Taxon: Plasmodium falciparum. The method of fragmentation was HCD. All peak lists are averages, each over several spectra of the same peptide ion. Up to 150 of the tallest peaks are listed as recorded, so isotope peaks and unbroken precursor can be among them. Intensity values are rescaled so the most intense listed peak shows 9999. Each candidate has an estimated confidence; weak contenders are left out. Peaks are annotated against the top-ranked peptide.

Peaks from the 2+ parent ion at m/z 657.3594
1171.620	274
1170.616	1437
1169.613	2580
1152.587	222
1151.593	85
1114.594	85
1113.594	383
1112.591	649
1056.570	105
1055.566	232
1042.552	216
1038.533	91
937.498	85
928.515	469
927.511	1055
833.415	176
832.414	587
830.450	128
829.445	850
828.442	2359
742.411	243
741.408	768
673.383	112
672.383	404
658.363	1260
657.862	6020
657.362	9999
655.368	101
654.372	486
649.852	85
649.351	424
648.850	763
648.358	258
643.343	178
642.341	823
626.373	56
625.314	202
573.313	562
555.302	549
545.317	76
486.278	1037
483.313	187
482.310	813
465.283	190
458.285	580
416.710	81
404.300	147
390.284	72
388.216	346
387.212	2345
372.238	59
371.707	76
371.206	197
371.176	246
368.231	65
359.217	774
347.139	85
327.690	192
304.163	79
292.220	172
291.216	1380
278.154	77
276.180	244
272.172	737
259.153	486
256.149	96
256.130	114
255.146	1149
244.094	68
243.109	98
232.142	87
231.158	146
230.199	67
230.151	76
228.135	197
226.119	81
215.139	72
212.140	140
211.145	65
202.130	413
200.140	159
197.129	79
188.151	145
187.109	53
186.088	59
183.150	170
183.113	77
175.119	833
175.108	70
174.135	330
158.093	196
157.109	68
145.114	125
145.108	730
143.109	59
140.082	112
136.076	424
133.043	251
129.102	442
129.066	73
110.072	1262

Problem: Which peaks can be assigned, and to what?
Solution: 133.043: imm C(cam); 145.108: intact tag; 157.109: y1-H2O; 158.093: y1-NH3; 174.135: a1; 175.119: y1; 183.150: int. PL-CO; 186.088: int. GQ; 187.109: int. VS; 200.140: int. QV-CO; 202.130: b1; 211.145: int. PL; 228.135: int. QV; 231.158: a2; 255.146: y2-NH3; 256.149: y2-NH3+i; 259.153: b2; 272.172: y2; 347.139: int. SVC(cam); 359.217: a3; 368.231: y3-NH3; 371.176: int. C(cam)PL; 371.206: y6(2+); 371.707: y6(2+)+i; 387.212: b3; 388.216: b3+i; 458.285: a4; 465.283: y4-NH3; 482.310: y4; 483.313: y4+i; 486.278: b4; 545.317: a5; 555.302: b5-H2O; 573.313: b5; 625.314: y5-NH3; 642.341: y5; 643.343: y5+i; 648.358: prec-H2O(2+); 648.850: prec-NH3(2+); 649.351: prec-NH3(2+)+i; 649.852: prec-NH3(2+)+2i; 654.372: b6-H2O; 655.368: b6-H2O+i; 657.362: prec(2+); 657.862: prec(2+)+i; 658.363: prec(2+)+2i; 672.383: b6; 673.383: b6+i; 741.408: y6; 742.411: y6+i; 828.442: y7; 829.445: y7+i; 830.450: y7+2i; 832.414: b7; 833.415: b7+i; 927.511: y8; 928.515: y8+i; 1038.533: y9-NH3; 1042.552: b9; 1055.566: y9; 1056.570: y9+i; 1112.591: y10; 1113.594: y10+i; 1114.594: y10+2i

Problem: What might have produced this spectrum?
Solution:
* (itraq4)-GGQVSVC(cam)PLPR, 0.99

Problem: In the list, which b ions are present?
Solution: b1, b2, b3, b4, b5, b6, b7 and b9.

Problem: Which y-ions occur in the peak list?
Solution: y1, y2, y4, y5, y6, y7, y8, y9 and y10.

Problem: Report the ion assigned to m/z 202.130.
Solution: m/z: 202.130 | Ion: b1 | Description: the first residue (G), charge 1+